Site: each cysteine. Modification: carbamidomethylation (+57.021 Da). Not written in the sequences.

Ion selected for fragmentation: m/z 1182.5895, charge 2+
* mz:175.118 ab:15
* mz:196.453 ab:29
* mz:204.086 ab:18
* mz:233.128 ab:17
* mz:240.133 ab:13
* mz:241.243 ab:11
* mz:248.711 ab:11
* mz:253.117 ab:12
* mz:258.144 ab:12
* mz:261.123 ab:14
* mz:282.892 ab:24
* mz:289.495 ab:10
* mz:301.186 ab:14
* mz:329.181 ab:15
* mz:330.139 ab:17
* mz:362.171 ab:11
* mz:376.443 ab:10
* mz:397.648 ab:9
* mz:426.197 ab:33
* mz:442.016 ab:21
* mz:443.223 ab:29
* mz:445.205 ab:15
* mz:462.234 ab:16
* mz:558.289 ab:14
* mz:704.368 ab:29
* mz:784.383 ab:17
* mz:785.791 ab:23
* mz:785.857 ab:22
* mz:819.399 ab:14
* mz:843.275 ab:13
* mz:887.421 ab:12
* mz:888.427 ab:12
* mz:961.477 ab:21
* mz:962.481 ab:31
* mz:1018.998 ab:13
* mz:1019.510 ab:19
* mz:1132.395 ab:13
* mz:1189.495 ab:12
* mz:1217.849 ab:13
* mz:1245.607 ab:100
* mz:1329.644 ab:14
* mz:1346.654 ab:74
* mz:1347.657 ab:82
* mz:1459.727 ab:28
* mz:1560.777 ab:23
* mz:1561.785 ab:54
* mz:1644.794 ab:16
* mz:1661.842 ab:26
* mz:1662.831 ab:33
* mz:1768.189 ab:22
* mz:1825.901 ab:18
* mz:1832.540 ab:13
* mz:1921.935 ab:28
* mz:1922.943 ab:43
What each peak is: 233.128: int(PY-CO); 240.133: b3-H2O; 258.144: b3; 261.123: int(PY); 301.186: a4; 329.181: b4; 330.139: int(SGAN); 362.171: int(PYT); 426.197: b5-NH3; 443.223: b5; 445.205: y3-NH3; 462.234: y3; 704.368: y5; 819.399: y6; 887.421: b9-H2O; 888.427: b9-H2O 13C; 961.477: y16^2; 1019.510: y8; 1245.607: y10; 1346.654: y11; 1347.657: y11 13C; 1459.727: y12; 1560.777: y13; 1644.794: y14-NH3; 1661.842: y14; 1921.935: y16; 1922.943: y16 13C
Best match: LSGANPYTTITPESIDNKWEK [99%]
Modified residues: none; Formula: C105H162N26O36; Monoisotopic mass: 2363.1645 Da; Precursor mass error: -0.0 ppm; Explained intensity: 60%; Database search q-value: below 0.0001; Protein match: Actinin alpha 4 (ACTN4, A0A671W9K9)

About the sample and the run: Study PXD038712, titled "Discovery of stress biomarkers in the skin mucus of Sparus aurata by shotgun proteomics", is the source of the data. The specimen is from Sparus aurata. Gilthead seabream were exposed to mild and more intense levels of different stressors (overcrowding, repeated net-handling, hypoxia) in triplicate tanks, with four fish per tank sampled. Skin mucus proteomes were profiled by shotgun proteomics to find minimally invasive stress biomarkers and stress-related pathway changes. Conditions of this sample: material: skin mucus; treatment: hypoxia. The protease used was trypsin. The mass spectrometer used for acquisition was Q Exactive.